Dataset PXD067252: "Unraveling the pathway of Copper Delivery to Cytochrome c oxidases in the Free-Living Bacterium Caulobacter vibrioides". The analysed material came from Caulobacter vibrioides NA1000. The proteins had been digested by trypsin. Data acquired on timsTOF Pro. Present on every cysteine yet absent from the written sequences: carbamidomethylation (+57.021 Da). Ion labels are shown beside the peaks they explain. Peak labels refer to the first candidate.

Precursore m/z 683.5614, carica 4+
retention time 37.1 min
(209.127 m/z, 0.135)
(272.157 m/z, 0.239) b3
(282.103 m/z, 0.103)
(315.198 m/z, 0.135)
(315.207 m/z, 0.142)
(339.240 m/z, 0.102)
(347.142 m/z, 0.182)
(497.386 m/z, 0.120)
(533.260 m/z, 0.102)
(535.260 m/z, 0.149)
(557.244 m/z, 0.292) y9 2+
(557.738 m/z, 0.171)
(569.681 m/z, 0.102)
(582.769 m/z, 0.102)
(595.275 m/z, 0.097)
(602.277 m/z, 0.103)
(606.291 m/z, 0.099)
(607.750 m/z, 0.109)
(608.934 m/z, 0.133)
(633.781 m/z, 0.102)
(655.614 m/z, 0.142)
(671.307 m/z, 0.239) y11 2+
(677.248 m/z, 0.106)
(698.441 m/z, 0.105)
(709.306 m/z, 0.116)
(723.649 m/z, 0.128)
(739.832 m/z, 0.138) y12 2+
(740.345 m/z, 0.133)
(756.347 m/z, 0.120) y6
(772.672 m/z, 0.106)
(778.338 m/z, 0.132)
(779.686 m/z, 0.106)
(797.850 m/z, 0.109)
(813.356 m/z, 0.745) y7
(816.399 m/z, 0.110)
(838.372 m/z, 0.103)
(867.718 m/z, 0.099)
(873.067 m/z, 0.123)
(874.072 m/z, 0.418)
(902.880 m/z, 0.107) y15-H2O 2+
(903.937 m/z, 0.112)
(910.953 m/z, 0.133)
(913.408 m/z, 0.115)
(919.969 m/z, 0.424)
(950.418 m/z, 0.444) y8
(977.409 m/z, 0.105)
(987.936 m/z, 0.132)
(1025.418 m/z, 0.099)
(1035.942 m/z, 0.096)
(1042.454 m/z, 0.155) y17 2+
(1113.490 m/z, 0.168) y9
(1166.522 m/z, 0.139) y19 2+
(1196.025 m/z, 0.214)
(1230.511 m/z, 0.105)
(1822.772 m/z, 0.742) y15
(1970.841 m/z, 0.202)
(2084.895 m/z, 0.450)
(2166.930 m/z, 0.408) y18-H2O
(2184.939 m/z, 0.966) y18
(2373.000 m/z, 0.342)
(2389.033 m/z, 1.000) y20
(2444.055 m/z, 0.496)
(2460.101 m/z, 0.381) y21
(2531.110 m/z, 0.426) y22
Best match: LSAAGFTNFTQDHLDYHGSMEAYR
Match confidence: high
Mods: none; Mass error: +1.2 ppm; Cleavages seen: 13 of 23; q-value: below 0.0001; Protein's organism: Caulobacter vibrioides; Precursor neutral mass: 2730.216 Da; Stretches of unproven order: L1-S2, N8-F9, T10-D12, L14-D15, S19-R24